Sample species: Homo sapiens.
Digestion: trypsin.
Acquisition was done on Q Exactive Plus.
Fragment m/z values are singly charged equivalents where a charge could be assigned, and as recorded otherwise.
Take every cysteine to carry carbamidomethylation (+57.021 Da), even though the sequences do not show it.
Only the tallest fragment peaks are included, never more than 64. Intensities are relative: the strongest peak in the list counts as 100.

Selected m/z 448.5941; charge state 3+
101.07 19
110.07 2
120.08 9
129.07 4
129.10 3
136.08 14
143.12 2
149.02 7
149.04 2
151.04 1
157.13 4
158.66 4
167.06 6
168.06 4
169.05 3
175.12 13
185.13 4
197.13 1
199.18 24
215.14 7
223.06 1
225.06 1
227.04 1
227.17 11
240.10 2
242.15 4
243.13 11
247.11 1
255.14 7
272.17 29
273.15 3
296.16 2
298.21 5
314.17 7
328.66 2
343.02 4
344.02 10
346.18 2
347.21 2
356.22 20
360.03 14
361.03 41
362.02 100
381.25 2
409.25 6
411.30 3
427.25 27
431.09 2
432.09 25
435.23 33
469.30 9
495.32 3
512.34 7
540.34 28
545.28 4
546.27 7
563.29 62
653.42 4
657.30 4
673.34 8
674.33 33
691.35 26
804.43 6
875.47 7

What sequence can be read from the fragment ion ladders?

The precursor has m/z 448.5941 and charge 3+, which gives a neutral mass of 1342.760 Da.

y ladder as read from the C-terminus, with water plus a proton (19.018) as the base:
y1 175.12: +156.10 = R
y2 272.17: +97.05 = P
y3 435.23: +163.06 = Y
y4 563.29: +128.06 = Q
y5 691.35: +128.06 = Q
y6 804.43: +113.08 = L/I
y7 875.47: +71.04 = A
Final y -> MH+: 468.30 = a gap of unknown composition

b-ion ladder, read starting at the N-terminus, from a single proton (1.007):
b2 227.17: +226.16 = perhaps L/I + L/I
b3 356.22: +129.05 = E
b4 469.30: +113.08 = L/I
b5 540.34: +71.04 = A
b6 653.42: +113.08 = L/I

Together the steps give [gap 226.16]ELALQQYPR, with each open stretch written as its mass. Leu and Ile weigh the same, so both are written L.

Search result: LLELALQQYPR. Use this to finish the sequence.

LL weighs 226.168, for the gap of 226.16.
The peptide's calculated mass is 1342.761 Da.

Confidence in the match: secure, 99%
Fragment matches:
ion	m/z
imm. Q	101.07
imm. Y	136.08
int LA-CO	157.13
y1	175.12
int LA	185.13
a2	199.18
int LE-CO	215.14
b2	227.17
int LQ	242.15
int LE	243.13
y2-NH3	255.14
y2	272.17
int ELA-H2O	296.16
int LAL	298.21
int ELA	314.17
y5^2	346.18
b3	356.22
int LELA	427.25
y3	435.23
b4	469.30
a5	512.34
b5	540.34
y4-H2O	545.28
y4-NH3	546.27
y4	563.29
b6	653.42
y5-NH3	674.33
y5	691.35
y6	804.43
y7	875.47